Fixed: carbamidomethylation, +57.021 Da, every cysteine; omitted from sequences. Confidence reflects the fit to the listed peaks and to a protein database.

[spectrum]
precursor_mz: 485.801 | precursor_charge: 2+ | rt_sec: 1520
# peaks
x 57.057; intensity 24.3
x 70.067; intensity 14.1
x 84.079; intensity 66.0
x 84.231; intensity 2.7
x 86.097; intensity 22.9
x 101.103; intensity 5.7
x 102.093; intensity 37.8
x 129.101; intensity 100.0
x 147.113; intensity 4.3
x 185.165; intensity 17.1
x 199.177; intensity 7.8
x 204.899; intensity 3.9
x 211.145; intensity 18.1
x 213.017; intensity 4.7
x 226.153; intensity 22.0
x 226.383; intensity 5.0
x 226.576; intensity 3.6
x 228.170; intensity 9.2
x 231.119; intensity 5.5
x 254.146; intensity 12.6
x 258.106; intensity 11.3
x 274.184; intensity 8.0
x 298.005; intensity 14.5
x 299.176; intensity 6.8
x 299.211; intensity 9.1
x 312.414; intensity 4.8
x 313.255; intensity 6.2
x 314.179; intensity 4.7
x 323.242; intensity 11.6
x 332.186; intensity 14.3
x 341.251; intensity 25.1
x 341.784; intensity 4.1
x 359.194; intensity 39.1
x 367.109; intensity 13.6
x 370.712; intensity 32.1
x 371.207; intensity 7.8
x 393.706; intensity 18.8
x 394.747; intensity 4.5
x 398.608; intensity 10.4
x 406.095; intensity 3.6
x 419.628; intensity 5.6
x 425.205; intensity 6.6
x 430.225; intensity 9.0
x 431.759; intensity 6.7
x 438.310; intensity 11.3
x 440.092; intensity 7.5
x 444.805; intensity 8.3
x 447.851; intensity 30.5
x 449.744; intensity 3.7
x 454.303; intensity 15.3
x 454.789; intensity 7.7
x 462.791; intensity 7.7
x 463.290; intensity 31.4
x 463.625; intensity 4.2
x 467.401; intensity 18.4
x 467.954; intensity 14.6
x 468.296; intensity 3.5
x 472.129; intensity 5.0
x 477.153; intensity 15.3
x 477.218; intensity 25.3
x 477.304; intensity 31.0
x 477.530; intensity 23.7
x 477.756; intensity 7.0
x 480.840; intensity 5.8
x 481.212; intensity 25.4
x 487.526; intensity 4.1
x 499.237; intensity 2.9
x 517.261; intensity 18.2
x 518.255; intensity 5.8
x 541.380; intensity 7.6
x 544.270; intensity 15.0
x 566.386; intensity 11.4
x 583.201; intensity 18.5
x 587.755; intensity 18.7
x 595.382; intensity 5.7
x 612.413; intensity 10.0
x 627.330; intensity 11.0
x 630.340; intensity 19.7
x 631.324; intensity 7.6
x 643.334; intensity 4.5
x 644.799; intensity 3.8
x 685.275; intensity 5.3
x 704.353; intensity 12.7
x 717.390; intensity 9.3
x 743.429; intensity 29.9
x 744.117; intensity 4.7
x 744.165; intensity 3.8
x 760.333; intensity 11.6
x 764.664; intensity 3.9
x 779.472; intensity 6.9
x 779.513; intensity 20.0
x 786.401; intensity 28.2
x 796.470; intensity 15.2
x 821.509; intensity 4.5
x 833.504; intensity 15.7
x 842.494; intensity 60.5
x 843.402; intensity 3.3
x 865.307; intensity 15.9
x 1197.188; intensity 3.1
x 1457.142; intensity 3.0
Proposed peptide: KVIISAPS[+27.9949]K
Posterior probability: 0.90
Not ruled out: none
Modified residues: formylation on S8; Formula: C44H79N11O13; Explained intensity: 34%; Cleavages seen: 7 of 8; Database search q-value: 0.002; Neutral mass: 969.587 Da
Peak assignments: {"129.101": "y1-H2O", "84.079": "imm. K-NH3", "842.494": "y8", "359.194": "y3", "743.429": "y7", "341.251": "b3", "86.097": "imm. L/I", "630.340": "y6", "517.261": "y5", "211.145": "b2-NH3", "70.067": "imm. P", "323.242": "b3-H2O", "612.413": "b6", "228.170": "b2", "430.225": "y4", "541.380": "b5", "313.255": "a3", "595.382": "b6-NH3", "147.113": "y1"}

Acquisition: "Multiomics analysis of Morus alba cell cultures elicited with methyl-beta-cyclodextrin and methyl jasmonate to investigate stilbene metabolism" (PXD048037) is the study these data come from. Sample from Morus alba. Experimental condition: material: suspension culture cells; extract: total protein, phenol extraction, tryptic digest; time: 72 h. The digesting enzyme was trypsin. Acquired on 6550 iFunnel Q-TOF LC/MS with CID.